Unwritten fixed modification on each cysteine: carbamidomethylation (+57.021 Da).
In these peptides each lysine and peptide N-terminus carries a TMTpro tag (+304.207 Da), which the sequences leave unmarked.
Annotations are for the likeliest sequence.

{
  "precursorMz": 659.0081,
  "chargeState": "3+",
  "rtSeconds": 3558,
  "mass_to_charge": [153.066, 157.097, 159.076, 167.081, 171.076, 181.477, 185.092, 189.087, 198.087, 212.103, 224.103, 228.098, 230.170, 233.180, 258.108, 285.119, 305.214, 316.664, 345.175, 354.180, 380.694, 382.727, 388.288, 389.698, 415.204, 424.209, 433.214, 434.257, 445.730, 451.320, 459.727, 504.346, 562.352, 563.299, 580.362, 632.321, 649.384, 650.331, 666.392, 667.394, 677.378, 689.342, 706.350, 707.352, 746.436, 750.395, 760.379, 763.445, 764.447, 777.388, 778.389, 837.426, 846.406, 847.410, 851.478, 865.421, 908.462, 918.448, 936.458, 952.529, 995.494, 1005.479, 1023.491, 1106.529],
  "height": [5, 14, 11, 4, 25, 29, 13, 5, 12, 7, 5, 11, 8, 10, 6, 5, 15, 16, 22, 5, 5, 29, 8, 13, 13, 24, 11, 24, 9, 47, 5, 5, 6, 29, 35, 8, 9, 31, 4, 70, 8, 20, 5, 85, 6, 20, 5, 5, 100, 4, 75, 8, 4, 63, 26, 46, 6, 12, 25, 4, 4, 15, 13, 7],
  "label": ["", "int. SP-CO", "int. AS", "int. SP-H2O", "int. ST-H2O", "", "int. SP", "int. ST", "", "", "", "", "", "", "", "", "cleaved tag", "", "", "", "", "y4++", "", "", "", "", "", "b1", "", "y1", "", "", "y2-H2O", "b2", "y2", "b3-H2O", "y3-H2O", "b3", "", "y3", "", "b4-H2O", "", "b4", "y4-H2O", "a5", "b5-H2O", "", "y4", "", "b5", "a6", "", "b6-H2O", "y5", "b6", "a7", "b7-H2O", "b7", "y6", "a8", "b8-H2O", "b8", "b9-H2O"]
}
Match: EESGASASTSPSEK [99%]
Chemical formula: C69[13C]14H137N17[15N]4O33
Monoisotopic mass: 1974.0039 Da
Intensity explained: 78%
Precursor neutral mass: 1974.002 Da

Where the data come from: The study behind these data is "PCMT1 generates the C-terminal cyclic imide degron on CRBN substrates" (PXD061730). Species in the dataset: Homo sapiens and Mus musculus. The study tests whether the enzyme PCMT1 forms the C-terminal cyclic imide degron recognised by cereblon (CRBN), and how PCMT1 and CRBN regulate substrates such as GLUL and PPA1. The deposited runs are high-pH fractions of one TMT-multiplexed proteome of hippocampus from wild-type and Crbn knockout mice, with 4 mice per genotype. Sample details: run type: fraction series; material: hippocampus; tmt channels: wild type and Crbn knockout mice (4 each); fraction: 4. Proteins were subjected to digestion with trypsin. Spectra were acquired by HCD fragmentation; the instrument was Orbitrap Eclipse.